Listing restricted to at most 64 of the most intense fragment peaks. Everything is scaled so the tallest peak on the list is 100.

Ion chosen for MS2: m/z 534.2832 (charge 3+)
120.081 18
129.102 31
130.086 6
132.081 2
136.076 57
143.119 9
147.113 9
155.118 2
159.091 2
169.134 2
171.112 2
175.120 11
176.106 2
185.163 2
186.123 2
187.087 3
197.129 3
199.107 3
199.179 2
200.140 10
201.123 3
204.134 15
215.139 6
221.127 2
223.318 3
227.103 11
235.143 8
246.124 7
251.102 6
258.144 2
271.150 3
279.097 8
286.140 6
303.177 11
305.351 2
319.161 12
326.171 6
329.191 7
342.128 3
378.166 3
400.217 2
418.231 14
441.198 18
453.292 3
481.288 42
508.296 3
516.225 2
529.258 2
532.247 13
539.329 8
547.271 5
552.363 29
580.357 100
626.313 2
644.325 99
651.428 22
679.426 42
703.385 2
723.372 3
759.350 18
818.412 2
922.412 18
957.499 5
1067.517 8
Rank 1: (cam)-RGPLVVYDPEVDGK 0.70
Neutral mass: 1599.828 Da
Annotation:
  129.102 y(1)-H2O
  130.086 y(1)-NH3
  136.076 imm Y
  147.113 y(1)
  186.123 y(2)-H2O
  199.107 internal PE-CO
  204.134 y(2)
  227.103 internal PE
  251.102 internal YD-CO
  271.150 b(2)
  279.097 internal YD
  319.161 y(3)
  326.171 internal PEV
  342.128 internal DPE
  378.166 internal VYD
  400.217 y(4)-H2O
  418.231 y(4)
  441.198 internal DPEV
  453.292 a(4)
  481.288 b(4)
  529.258 y(5)-H2O
  547.271 y(5)
  552.363 a(5)
  580.357 b(5)
  626.313 y(6)-H2O
  644.325 y(6)
  651.428 a(6)
  679.426 b(6)
  759.350 y(7)
  922.412 y(8)

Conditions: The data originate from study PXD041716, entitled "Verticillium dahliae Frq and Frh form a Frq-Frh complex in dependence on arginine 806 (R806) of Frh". Organism(s): Verticillium dahliae JR2. Sample conditions: strain: JR2; material: mycelium; medium: simulated xylem medium; time: 2 days; extract: GFP pull-down eluate. The proteins were cleaved with trypsin. Source instrument: Q Exactive HF. Fragment peaks have been charge-reduced to 1+ wherever their charge could be determined.